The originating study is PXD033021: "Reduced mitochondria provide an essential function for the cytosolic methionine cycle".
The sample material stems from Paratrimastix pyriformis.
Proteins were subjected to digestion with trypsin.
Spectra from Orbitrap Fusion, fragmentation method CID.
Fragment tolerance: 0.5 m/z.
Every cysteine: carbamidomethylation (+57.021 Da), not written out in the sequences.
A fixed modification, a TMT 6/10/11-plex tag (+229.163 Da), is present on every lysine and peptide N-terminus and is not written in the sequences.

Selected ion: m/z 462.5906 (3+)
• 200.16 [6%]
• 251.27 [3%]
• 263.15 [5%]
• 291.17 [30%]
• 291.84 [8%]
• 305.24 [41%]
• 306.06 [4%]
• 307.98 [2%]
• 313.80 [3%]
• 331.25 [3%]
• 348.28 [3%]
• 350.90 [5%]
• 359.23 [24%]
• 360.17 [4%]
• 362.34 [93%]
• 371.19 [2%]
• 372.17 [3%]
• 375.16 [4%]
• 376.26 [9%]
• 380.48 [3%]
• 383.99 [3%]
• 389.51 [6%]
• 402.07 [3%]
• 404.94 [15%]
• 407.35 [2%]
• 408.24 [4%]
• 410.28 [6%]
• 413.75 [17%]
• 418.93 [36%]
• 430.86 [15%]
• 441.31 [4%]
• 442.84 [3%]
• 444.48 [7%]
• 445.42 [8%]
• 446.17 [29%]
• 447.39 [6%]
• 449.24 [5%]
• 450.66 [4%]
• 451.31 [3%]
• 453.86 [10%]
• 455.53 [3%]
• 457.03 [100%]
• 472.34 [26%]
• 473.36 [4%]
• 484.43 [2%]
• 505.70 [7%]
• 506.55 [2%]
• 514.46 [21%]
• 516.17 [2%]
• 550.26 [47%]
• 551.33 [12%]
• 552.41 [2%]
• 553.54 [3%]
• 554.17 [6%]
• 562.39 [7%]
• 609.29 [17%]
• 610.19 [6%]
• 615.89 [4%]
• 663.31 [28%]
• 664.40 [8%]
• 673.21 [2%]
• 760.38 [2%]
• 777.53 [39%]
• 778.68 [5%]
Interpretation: EIHNLMRPF (0.99)
Modified residues: only the fixed ones; Monoisotopic mass: 1384.7488 Da; Matched intensity: 52%; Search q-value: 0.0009; From protein: RNA-binding protein with multiple splicing 2 (PAPYR_6938, A0ABQ8UIN8); Protein positions: 45-53; Protein's organism: Paratrimastix pyriformis; Peptide ends: one end was not made by the enzyme; Order not shown by the fragments: M6-R7, P8-F9
Annotated peaks: 263.15 (y2); 305.24 (b3²⁺); 359.23 (b1); 360.17 (b1 iso1); 362.34 (b4²⁺); 418.93 (b5²⁺); 472.34 (b2); 473.36 (b2 iso1); 514.46 (y8²⁺); 550.26 (y4); 551.33 (y4 iso1); 609.29 (b3); 610.19 (b3 iso1); 663.31 (y5); 664.40 (y5 iso1); 777.53 (y6); 778.68 (y6 iso1)